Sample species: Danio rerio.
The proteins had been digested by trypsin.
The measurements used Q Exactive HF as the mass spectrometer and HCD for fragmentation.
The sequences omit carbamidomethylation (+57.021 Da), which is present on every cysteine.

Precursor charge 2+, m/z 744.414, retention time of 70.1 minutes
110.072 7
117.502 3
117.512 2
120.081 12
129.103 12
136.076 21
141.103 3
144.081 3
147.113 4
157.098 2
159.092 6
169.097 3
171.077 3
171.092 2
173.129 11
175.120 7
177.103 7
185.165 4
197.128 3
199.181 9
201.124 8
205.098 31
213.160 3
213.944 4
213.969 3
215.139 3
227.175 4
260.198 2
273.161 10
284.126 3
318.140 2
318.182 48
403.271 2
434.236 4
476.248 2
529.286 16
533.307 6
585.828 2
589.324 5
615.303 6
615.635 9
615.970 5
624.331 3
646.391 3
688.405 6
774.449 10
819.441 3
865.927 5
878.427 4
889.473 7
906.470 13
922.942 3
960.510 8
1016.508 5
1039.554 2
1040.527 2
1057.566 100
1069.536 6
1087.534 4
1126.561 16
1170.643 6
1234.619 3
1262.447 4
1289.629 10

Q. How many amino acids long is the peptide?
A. 14 amino acid residues.

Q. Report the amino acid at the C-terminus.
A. That is arginine (R).

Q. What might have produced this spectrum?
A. GFLLPADQIVSTAR 99%

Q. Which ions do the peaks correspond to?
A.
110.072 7 ?
117.502 3 ?
117.512 2 ?
120.081 12 F immonium
129.103 12 ?
136.076 21 ?
141.103 3 internal PA-CO
144.081 3 ?
147.113 4 ?
157.098 2 ?
159.092 6 ?
169.097 3 internal PA
171.077 3 ?
171.092 2 ?
173.129 11 ?
175.120 7 y1
177.103 7 a2
185.165 4 internal IV-CO
197.128 3 ?
199.181 9 internal LL-CO
201.124 8 ?
205.098 31 b2
213.160 3 internal IV
213.944 4 ?
213.969 3 ?
215.139 3 ?
227.175 4 internal LL
260.198 2 ?
273.161 10 ?
284.126 3 internal PAD
318.140 2 ?
318.182 48 b3
403.271 2 ?
434.236 4 y4
476.248 2 ?
529.286 16 y10^2
533.307 6 y5
585.828 2 y11^2
589.324 5 ?
615.303 6 ?
615.635 9 ?
615.970 5 ?
624.331 3 ?
646.391 3 y6
688.405 6 ?
774.449 10 y7
819.441 3 ?
865.927 5 ?
878.427 4 ?
889.473 7 y8
906.470 13 ?
922.942 3 ?
960.510 8 y9
1016.508 5 ?
1039.554 2 y10-H2O
1040.527 2 ?
1057.566 100 y10
1069.536 6 ?
1087.534 4 ?
1126.561 16 ?
1170.643 6 y11
1234.619 3 ?
1262.447 4 ?
1289.629 10 ?

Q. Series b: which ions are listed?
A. b2 and b3.

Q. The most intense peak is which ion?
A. The peak at m/z 1057.566 comes from y10, that is, the last 10 residues (PADQIVSTAR), charge 1+.